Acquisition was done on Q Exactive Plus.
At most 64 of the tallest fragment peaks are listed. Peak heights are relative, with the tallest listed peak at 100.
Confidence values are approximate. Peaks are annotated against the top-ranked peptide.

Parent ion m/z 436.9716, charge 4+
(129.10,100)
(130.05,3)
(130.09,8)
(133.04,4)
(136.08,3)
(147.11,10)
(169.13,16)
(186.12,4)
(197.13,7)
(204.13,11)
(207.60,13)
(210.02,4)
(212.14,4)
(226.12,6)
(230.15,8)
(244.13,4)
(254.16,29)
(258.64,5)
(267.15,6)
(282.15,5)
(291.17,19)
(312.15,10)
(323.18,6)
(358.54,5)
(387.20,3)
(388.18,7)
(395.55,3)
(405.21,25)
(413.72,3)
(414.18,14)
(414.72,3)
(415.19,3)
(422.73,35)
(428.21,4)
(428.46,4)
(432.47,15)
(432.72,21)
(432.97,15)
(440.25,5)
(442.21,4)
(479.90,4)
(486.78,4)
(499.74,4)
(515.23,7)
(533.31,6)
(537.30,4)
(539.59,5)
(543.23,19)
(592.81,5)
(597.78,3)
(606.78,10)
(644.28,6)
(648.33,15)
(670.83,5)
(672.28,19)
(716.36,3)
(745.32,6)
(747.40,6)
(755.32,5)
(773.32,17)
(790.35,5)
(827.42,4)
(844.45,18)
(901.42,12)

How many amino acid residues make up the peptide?
Number of residues: 15.

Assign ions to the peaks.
{"129.10": "y1-H2O", "130.09": "y1-NH3", "133.04": "C(cam) immonium", "147.11": "y1", "169.13": "int PV-CO", "186.12": "y2-H2O", "197.13": "int PV", "204.13": "y2", "207.60": "b3^2+", "212.14": "int TK-H2O", "230.15": "int TK", "244.13": "int DK", "254.16": "b2", "258.64": "y5-NH3^2+", "267.15": "y5^2+", "282.15": "y8^3+", "291.17": "y3", "312.15": "int PVD", "358.54": "y10^3+", "387.20": "y4-H2O", "388.18": "y4-NH3", "405.21": "y4", "413.72": "y8-H2O^2+", "422.73": "y8^2+", "432.47": "p-H2O^4+", "432.72": "p-NH3^4+", "432.97": "p-NH3^4+ isotope", "440.25": "int KPVD", "442.21": "b7-H2O^2+", "486.78": "y9^2+", "499.74": "b8^2+", "515.23": "a4", "533.31": "y5", "537.30": "y10^2+", "543.23": "b4", "592.81": "y11-H2O^2+", "597.78": "b10-H2O^2+", "606.78": "b10^2+", "644.28": "a5", "648.33": "y6", "670.83": "b11^2+", "672.28": "b5", "745.32": "a6", "747.40": "y7", "755.32": "b6-H2O", "773.32": "b6", "827.42": "y8-NH3", "844.45": "y8", "901.42": "b7"}

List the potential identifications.
1. RPC(cam)EETKPVDKNSGK (99%)

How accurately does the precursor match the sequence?
Expected m/z 436.9716; deviation -0.1 ppm.

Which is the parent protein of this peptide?
E3 ubiquitin-protein ligase RBBP6 (Rbbp6, P97868), residues 1553 to 1567.

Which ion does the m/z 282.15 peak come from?
m/z 282.15 is y8^3+: the last 8 residues (PVDKNSGK), charge 3+.

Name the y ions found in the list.
y1, y2, y3, y4, y5, y6, y7, y8, y9 and y10.